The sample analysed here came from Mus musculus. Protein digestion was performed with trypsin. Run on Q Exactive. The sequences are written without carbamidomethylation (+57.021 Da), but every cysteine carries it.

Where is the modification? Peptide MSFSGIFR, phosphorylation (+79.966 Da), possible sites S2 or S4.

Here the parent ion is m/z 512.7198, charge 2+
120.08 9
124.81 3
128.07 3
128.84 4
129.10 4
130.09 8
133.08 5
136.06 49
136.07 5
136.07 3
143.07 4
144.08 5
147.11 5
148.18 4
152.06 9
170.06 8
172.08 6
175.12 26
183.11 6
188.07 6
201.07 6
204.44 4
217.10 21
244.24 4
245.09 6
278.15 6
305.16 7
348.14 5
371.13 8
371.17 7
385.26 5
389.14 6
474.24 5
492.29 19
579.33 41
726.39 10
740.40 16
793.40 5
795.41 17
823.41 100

The modification is on S2: MS(+79.97)FSGIFR. The ion evidence from y5 at 579.33 and y6 at 726.39 matches a modified S2 and not a modification on S4.

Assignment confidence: 99%
Matched peaks: 175.12 (y1), 492.29 (y4), 579.33 (y5), 726.39 (y6), 305.16 (y2-NH3), 795.41 (y7-H3PO4), 201.07 (b2-H3PO4), 348.14 (b3-H3PO4), 120.08 (Imm-F)